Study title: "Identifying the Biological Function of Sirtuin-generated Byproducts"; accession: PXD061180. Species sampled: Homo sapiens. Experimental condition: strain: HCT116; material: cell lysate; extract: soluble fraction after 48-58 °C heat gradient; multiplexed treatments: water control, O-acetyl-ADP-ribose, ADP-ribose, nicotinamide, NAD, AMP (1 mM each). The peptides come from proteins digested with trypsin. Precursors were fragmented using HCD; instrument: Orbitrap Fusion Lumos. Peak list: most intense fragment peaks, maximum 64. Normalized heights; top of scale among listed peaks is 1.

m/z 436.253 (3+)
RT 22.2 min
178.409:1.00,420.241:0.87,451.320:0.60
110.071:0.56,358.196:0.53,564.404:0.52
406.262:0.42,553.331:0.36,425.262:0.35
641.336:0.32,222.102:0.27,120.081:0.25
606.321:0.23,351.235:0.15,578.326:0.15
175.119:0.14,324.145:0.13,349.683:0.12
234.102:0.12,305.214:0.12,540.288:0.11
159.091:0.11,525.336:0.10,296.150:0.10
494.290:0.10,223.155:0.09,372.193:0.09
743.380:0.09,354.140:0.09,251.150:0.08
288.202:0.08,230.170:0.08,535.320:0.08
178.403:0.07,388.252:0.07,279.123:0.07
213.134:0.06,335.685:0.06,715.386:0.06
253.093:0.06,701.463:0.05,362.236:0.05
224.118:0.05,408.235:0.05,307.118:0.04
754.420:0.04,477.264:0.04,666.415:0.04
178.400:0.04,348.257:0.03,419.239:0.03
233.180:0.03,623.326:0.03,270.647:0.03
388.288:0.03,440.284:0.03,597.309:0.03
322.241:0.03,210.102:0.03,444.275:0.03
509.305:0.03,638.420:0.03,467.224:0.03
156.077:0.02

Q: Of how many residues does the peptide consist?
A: It has 8 residues.

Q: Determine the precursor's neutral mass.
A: Mass (neutral) 1305.737 Da, computed as (m/z − 1.00728) × 3.

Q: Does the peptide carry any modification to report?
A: Yes, the peptide bears a TMTpro tag on the N-terminus.

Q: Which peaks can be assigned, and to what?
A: 175.119 (y1), 288.202 (y2), 425.262 (y3), 213.134 (y3++), 540.288 (y4), 270.647 (y4++), 641.336 (y5), 754.420 (y6), 406.262 (b1), 553.331 (b2), 666.415 (b3), 408.235 (y3-NH3), 623.326 (y5-H2O), 535.320 (b2-H2O), 525.336 (a2), 638.420 (a3), 354.140 (TDH internal), 467.224 (ITDH internal), 110.071 (imm. H), 120.081 (imm. F), 305.214 (cleaved tag)

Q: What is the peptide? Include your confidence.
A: [TMTpro]-TFITDHIR
Confidence in the match: 99%

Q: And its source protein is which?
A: S-formylglutathione hydrolase (ESD, P10768), residues 267 to 274.

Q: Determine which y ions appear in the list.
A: y1, y2, y3, y4, y5 and y6.

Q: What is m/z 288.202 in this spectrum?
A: mz=288.202; ion=y2; description=the last 2 residues (IR), charge 1+

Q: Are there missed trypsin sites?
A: There are none.